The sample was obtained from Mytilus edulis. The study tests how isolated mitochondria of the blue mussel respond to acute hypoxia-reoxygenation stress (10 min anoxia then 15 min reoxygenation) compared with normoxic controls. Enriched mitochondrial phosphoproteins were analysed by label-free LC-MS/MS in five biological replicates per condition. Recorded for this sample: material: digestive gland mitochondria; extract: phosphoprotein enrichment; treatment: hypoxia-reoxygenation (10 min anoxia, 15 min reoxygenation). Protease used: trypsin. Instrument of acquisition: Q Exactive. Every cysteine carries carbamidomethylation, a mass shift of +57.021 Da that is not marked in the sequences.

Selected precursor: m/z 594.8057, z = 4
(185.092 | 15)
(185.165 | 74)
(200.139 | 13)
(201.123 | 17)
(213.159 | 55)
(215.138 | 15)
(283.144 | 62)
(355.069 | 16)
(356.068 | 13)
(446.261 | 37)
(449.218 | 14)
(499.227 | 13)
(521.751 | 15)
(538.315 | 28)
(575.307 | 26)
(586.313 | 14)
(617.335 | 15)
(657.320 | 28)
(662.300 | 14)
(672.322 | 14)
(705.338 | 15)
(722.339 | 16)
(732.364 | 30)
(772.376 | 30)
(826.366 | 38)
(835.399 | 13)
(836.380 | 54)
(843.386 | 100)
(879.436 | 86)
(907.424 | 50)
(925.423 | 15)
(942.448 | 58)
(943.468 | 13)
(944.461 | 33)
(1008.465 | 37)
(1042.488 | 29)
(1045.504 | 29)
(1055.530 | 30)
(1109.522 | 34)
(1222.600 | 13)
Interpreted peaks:
446.261  y4
575.307  y5
722.339  y6
836.380  y7
907.424  y8
1008.465  y9
1109.522  y10
1222.600  y11
672.322  b6
843.386  b8
942.448  b9
1055.530  b10
826.366  b8-NH3
925.423  b9-NH3
185.165  internal VL-CO
213.159  internal VL
215.138  internal LT
Sequences that fit:
  ADIKDENGVLVLTTANM[+15.9949]EDALK (prob. 99%)
PTMs: oxidation on M17
Precursor error: +2.0 ppm
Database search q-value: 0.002
Protein: Protein disulfide-isomerase (MEDL_49254, A0A8S3TYR7)
Position in protein: 17-38
Taxon: Mytilus edulis
Peptide ends: one end was not made by the enzyme